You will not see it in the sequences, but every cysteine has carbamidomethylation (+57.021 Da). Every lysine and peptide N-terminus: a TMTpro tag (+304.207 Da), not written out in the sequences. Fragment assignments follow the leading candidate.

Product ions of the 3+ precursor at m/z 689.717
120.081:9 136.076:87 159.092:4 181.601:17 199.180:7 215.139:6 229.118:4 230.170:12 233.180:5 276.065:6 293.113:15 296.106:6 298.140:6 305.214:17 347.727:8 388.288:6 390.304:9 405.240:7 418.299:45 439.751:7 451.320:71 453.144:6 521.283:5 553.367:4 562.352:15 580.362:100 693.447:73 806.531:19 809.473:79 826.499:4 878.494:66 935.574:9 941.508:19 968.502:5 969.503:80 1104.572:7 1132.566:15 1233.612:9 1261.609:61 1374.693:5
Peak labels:
| m/z | ion |
|---|---|
| 451.320 | y1 +K |
| 580.362 | y2 +E |
| 693.447 | y3 +I |
| 806.531 | y4 +I |
| 935.574 | y5 +E |
| 418.299 | b1 +I |
| 809.473 | b4 +YID |
| 969.503 | b5 +C |
| 1132.566 | b6 +Y |
| 1261.609 | b7 +E |
| 1374.693 | b8 +I |
| 562.352 | y2-H2O |
| 390.304 | a1 |
| 553.367 | a2 |
| 941.508 | a5 |
| 1104.572 | a6 |
| 1233.612 | a7 |
| 229.118 | internal ID |
| 276.065 | internal DC |
| 293.113 | internal YE |
| 453.144 | internal CYE |
| 136.076 | immonium Y |
| 305.214 | whole tag |
Interpretation: IYIDCYEIIEK [99%]
Chemical formula: C83[13C]14H153N15[15N]4O27S | Theoretical neutral mass: 2066.1255 Da | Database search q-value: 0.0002 | Measured neutral mass: 2066.129 Da | Residues the ladder does not order: Y2-D4

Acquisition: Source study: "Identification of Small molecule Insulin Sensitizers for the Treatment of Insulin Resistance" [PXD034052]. Species of origin: Mus musculus. Sample conditions: multiplex: pooled TMTpro-16plex channels of mixed experimental conditions. For digestion, trypsin was used. MS2 spectra: HCD, acquired on Orbitrap Eclipse.